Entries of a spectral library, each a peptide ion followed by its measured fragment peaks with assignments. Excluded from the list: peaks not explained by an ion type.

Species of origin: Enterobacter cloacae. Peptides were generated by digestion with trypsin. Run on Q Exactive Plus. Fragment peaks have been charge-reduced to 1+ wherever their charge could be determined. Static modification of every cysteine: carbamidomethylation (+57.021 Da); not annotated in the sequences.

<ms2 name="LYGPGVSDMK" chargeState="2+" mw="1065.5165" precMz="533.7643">
<mz>84.0816 86.0972 104.0535 127.0870 129.1027 130.0868 136.0762 147.1132 155.0817 159.1133 187.1082 212.1031 249.1603 277.1556 278.1544 311.1722 334.1779 456.2102 480.2141 579.2803 636.3034 733.3569 772.3671 790.3778 953.4434</mz>
<height>11 100 4 9 19 4 69 10 5 14 6 4 63 12 21 3 5 7 17 4 14 38 6 81 12</height>
<label>"immonium K-NH3" "immonium L/I" "immonium M" "int GP-CO" "y1-H2O" "y1-NH3" "immonium Y" "y1" "int GP" "int VS-CO" "int VS" "int GPG" "a2" "b2" "y2" "int GPGV" "b3" "int PGVSD" "y4" "y5" "y6" "y7" "y8-H2O" "y8" "y9"</label>
</ms2>
Probability correct: 99%

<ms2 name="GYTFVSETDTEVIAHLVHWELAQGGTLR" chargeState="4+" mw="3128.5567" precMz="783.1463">
<mz>217.0825 219.1497 221.0932 221.1287 247.1449 249.1239 304.1299 318.1321 322.1407 451.1992 503.2958 550.2678 631.3542 702.3920 815.4779 944.5189 1130.5983 1267.6591 1281.6648 1366.7264 1479.8101 1616.8693 1687.9073 1800.9904 1900.0604 2029.1011 2130.1523 2245.1782 2328.2185 2346.2268 2457.2590 2475.2666 2544.2771 2562.3020 2643.3730 2661.3711</mz>
<height>23 24 30 45 9 33 48 13 41 25 23 12 24 39 44 42 50 85 28 41 29 59 82 97 78 50 71 76 8 100 11 42 9 66 8 39</height>
<label>"int SE" "int FV-CO" "b2" "int TF-CO" "int FV" "int TF" "b3-H2O" "int SET" "b3" "b4-H2O" "y5" "b5-H2O" "y6" "y7" "y8" "y9" "y10" "y11" "y23^2" "y12" "y13" "y14" "y15" "y16" "y17" "y18" "y19" "y20" "y21-H2O" "y21" "y22-H2O" "y22" "y23-H2O" "y23" "y24-H2O" "y24"</label>
</ms2>
Probability correct: 99%

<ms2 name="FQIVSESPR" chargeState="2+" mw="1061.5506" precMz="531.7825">
<mz>84.0453 86.0973 101.0717 102.0558 120.0814 159.1133 175.1194 187.1083 255.1453 259.1091 272.1729 276.1351 359.2039 389.2196 488.2459 575.2803 674.3486 787.4321 897.4824 898.4670</mz>
<height>11 66 6 11 100 6 16 8 7 17 4 74 12 10 4 31 62 91 9 7</height>
<label>"immonium E-H2O" "immonium L/I" "immonium Q" "immonium E" "immonium F" "int VS-CO" "y1" "int VS" "y2-NH3" "b2-NH3" "y2" "b2" "y3" "b3" "y4" "y5" "y6" "y7" "y8-H2O" "y8-NH3"</label>
</ms2>
Probability correct: 99%